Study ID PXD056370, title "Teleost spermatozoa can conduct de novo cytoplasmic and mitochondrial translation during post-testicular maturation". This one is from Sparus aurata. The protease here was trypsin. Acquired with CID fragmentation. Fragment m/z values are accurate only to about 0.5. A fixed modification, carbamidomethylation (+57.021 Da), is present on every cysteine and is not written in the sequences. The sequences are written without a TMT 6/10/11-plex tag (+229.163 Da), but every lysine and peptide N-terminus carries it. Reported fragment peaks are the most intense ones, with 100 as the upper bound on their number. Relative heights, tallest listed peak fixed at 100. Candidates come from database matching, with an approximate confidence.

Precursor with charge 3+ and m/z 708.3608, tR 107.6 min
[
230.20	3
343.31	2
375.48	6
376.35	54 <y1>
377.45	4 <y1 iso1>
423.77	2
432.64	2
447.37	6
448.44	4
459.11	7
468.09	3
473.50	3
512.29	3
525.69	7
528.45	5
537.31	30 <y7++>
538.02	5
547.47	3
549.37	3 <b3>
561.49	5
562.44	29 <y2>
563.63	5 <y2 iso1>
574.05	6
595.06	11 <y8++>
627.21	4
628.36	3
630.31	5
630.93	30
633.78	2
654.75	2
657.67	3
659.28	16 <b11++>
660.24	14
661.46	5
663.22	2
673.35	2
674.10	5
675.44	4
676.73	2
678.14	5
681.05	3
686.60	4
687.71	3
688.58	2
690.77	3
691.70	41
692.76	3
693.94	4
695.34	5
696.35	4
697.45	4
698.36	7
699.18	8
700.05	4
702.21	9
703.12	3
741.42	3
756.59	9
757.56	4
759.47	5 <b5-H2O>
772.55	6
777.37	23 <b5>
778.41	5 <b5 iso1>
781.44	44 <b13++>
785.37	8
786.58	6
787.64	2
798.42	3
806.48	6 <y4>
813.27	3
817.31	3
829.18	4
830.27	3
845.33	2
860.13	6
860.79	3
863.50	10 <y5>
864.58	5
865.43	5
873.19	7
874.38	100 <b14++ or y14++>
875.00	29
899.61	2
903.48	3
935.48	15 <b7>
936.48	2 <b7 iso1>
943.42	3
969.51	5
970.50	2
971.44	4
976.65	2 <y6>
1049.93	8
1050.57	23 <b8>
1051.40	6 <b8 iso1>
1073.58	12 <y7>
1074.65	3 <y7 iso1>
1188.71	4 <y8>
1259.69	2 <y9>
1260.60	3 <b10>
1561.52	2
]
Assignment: M(ox)ATEVSADPLGDEWK 99%
Modifications: oxidation on M1
Elemental formula: C87[13C]8H149N19[15N]2O31S
Precursor mass error: -2.5 ppm
Protein's organism: Sparus aurata
Observed mass: 2122.061 Da
Stretches of unproven order: M1-T3, E4-V5, D12-E13